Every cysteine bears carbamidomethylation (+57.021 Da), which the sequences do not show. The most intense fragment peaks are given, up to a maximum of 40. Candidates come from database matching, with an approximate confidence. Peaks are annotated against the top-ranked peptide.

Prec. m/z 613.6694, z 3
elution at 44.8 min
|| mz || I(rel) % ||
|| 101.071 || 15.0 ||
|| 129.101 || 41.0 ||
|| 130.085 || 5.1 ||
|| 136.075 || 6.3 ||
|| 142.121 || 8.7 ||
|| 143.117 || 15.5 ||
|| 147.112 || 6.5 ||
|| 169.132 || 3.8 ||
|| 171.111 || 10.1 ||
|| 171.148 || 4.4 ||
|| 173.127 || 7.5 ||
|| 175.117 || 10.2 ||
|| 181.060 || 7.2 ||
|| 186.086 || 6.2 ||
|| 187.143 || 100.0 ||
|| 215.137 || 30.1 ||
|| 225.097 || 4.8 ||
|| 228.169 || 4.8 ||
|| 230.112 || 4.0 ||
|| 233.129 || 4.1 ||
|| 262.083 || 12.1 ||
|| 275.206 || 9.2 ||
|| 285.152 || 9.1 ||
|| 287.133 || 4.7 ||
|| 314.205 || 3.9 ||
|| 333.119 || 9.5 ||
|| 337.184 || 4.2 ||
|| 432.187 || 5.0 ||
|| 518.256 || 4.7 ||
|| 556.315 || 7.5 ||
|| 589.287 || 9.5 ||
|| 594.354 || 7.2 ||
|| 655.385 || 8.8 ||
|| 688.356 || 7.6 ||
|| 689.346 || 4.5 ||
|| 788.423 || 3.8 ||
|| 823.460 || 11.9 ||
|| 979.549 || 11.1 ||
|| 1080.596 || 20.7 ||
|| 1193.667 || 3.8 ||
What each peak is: 187.143 -> a2 | 129.101 -> y1-H2O | 215.137 -> b2 | 1080.596 -> y10 | 143.117 -> int(VA-CO) | 101.071 -> Imm-Q | 262.083 -> int(NM(ox)) | 823.460 -> y7 | 979.549 -> y9 | 171.111 -> int(VA) | 333.119 -> int(ANM(ox)) | 275.206 -> y2 | 285.152 -> int(VAN) | 594.354 -> y5 | 147.112 -> y1 | 136.075 -> Imm-Y | 186.086 -> int(AN) | 130.085 -> y1-NH3 | 432.187 -> int(VANM(ox)) | 228.169 -> int(VK) | 287.133 -> int(TQG) | 230.112 -> int(TQ) | 314.205 -> b3
Candidate sequences:
1. TLVANM(ox)ITGVTQGYVKK	0.99
Elemental formula: C81H139N21O25S
Calculated monoisotopic mass: 1837.9972 Da
Mass error: -5.9 ppm
Share of listed intensity explained: 77%
Backbone bonds with an ion: 8 of 16
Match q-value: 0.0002
Protein match: Large ribosomal subunit protein uL6 (rplF, P46786)
Organism: Streptomyces coelicolor
Residues whose order the peaks leave open: T1-L2, A4-I7, G9-V10, T11-Q12, G13-V15
Apparently also in the isolation window: TRQGLVVSDKMDKTVVVAVEDR/4 at m/z 612.08, with 175.117 -> y1 | 518.256 -> y4 | 556.315 -> b5 | 589.287 -> y5 | 655.385 -> b6 | 688.356 -> y6

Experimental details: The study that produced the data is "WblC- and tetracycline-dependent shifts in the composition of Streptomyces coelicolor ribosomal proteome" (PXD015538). Source species: Streptomyces coelicolor A3(2). The sample: strain: A3(2); material: 70S ribosome fraction; genotype: wild type; treatment: untreated. The proteins were cleaved with trypsin. MS2 spectra: HCD, acquired on Q Exactive.